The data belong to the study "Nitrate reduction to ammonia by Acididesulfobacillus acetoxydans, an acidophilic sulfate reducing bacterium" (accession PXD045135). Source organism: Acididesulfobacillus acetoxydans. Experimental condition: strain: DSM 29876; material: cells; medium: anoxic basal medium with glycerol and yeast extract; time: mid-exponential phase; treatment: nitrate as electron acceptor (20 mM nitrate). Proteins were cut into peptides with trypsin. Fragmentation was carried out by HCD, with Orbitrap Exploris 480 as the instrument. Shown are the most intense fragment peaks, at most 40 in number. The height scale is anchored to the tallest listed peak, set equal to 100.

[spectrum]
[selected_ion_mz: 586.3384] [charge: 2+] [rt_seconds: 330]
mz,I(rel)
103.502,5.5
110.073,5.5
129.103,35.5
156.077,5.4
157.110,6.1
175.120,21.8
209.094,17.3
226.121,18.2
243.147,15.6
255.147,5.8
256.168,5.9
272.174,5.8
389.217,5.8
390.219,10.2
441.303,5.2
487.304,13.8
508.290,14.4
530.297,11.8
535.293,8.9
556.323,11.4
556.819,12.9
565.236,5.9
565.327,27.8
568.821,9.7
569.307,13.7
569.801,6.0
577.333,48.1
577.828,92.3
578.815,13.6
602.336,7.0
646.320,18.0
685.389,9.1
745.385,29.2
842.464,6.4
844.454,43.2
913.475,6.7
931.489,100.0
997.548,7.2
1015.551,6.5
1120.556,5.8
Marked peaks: {"157.110": "y1-H2O", "175.120": "y1", "441.303": "b3", "487.304": "y4", "508.290": "y8^2", "577.333": "precursor-H2O^2", "577.828": "precursor-NH3^2", "602.336": "y5", "685.389": "b5", "997.548": "b8", "1015.551": "y8"}
Peptide candidates:
* RKREDLAQR - confident, 98%
Mods: none; Elemental formula: C47H86N20O15; Precursor mass error: +3.5 ppm; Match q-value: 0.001; From protein: N-acetylmuramoyl-L-alanine amidase (DEACI_0841, A0A8S0W6V9); Location: 108-116; Order not shown by the fragments: K2-R3, L6-Q8
Likely also present: NKSVVVNEER, charge 2, m/z 587.32; its peaks: b2 243.147, y5 646.320, y6 745.385, y7 844.454, y8 931.489